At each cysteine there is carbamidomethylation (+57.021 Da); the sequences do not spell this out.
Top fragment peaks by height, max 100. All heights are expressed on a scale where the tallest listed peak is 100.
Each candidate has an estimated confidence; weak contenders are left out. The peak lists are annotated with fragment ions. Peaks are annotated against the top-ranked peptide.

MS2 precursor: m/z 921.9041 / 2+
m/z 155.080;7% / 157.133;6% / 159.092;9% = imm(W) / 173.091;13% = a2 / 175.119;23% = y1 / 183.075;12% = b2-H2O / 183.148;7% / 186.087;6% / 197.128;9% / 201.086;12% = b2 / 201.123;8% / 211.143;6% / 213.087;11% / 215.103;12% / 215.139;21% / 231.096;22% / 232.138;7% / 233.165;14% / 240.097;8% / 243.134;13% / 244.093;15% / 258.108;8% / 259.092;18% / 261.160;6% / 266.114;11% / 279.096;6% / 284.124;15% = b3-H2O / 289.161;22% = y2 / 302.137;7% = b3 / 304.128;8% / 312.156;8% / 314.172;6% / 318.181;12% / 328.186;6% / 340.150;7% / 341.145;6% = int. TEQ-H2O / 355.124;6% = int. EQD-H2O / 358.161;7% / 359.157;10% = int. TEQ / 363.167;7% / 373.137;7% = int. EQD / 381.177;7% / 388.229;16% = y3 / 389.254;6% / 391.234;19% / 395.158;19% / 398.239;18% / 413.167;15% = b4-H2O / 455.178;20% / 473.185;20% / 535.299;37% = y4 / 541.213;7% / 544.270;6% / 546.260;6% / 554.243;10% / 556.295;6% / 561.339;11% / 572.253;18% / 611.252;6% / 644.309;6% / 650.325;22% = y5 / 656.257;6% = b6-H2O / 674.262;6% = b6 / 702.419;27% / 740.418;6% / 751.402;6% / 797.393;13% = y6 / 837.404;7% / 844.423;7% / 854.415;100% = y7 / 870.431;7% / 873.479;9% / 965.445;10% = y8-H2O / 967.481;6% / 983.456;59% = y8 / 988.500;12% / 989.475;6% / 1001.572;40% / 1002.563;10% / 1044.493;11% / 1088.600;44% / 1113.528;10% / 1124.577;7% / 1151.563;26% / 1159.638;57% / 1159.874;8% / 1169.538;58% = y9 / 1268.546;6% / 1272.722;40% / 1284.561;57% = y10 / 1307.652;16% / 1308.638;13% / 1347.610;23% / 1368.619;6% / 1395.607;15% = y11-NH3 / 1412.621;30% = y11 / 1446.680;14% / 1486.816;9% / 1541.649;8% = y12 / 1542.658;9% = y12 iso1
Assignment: EATEQDWEGFDFVNR (prob. 99%)
Mods: none
Molecular formula: C81H111N21O29
Precursor error: +4.3 ppm
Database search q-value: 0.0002
Species: Aquifex aeolicus

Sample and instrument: The sample is from Aquifex aeolicus. Shotgun proteomic profiling of the chemolithoautotrophic hyperthermophile Aquifex aeolicus grown on hydrogen, thiosulfate and CO2, to check which carbon fixation enzymes (reverse TCA cycle, putative Wood-Ljungdahl-like pathway) are produced. These two runs are duplicate total-protein extracts prepared with the S-Trap method; there is no experimental contrast. Sample details: strain: VF5; material: cells; medium: SME mineral medium with thiosulfate under H2/CO2; time: late exponential phase; extract: total protein extract (5% SDS), S-Trap digestion. Enzyme used for proteolysis: trypsin. Fragmentation: HCD; instrument: Q Exactive.